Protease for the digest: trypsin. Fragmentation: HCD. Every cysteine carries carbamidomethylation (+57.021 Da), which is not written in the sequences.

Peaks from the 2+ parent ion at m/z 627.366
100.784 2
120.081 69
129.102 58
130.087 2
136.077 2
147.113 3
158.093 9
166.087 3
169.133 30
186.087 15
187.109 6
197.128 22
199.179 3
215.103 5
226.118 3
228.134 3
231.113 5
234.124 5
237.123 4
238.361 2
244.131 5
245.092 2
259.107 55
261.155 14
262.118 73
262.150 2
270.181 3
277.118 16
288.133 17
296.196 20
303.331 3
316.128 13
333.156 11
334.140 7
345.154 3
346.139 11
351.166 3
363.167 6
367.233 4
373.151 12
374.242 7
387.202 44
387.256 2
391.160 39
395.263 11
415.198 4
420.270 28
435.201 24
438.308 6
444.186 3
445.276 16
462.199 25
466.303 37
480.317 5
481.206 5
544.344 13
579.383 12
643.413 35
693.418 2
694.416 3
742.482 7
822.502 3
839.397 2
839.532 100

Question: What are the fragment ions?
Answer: {"y1 +K": 147.11, "y2 +N": 261.16, "y3 +I": 374.24, "y4 +A": 445.28, "y5 +V": 544.34, "y6 +V": 643.41, "y7 +V": 742.48, "y8 +P": 839.53, "y8²⁺": 420.27, "b2 +[Gln->pyro-Glu]-QF": 259.11, "b3 +G": 316.13, "b4 +V": 415.20, "y1-H2O": 129.10, "y1-NH3": 130.09, "y2-NH3": 244.13, "y8-NH3": 822.50, "a2": 231.11, "a3": 288.13, "a4": 387.20, "int(VP-CO)": 169.13, "int(VP)": 197.13, "int(IN)": 228.13, "int(VVA)": 270.18, "int(VPV)": 296.20, "int(VPVV)": 395.26, "int(PVVVA)": 466.30, "int(PVVVAI)": 579.38, "Imm-F": 120.08}

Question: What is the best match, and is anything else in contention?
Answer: [Gln->pyro-Glu]-QFGVPVVVAINK - very high

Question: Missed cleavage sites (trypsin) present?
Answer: The peptide contains none.

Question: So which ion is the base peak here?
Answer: Ion y8 is the peak at m/z 839.532: the last 8 residues (PVVVAINK), charge 1+.